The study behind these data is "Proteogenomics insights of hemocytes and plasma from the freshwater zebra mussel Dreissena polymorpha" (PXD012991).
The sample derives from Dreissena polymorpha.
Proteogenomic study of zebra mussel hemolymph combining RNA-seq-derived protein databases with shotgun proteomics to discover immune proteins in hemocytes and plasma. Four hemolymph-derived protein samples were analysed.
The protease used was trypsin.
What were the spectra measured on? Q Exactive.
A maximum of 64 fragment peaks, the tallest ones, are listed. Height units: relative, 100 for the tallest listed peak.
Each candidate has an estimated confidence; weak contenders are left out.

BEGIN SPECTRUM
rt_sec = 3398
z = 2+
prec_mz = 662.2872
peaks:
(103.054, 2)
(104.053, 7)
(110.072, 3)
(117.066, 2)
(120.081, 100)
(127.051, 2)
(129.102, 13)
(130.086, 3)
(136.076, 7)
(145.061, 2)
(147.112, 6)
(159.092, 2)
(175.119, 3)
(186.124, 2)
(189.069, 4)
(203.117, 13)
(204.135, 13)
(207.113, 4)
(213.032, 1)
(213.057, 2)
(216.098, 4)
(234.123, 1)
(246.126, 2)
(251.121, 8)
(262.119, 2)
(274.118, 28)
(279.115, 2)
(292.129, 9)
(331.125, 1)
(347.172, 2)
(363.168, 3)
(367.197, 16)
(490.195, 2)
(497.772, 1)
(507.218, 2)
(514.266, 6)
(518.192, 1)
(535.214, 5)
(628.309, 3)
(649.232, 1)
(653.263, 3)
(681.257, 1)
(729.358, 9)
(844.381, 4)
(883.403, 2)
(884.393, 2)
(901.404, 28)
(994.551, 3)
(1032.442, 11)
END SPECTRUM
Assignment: GSFMGDTNFYGK
Confidence: confident
Modified residues: none; Molecular formula: C59H82N14O19S; Calculated monoisotopic mass: 1322.5601 Da; Share of listed intensity explained: 84%; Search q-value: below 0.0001; Protein match: methylmalonate-semialdehyde dehydrogenase (CoA acylating) (DPMN_094828, A0A9D4L5R8); Position in protein: 477-488; Observed mass: 1322.560 Da; Residues the ladder does not order: G1-S2
Peak identities: 147.112 is y_1, 204.135 is y_2, 367.197 is y_3, 514.266 is y_4, 628.309 is y_5, 729.358 is y_6, 844.381 is y_7, 901.404 is y_8, 1032.442 is y_9, 145.061 is b_2, 292.129 is b_3, 129.102 is y_1-H2O, 130.086 is y_1-NH3, 186.124 is y_2-H2O, 127.051 is b_2-H2O, 274.118 is b_3-H2O, 117.066 is a_2, 189.069 is int(MG), 216.098 is int(TN), 234.123 is int(NF-CO), 251.121 is int(FM-CO), 262.119 is int(NF), 279.115 is int(FM), 331.125 is int(DTN), 363.168 is int(TNF), 104.053 is imm. M, 120.081 is imm. F, 136.076 is imm. Y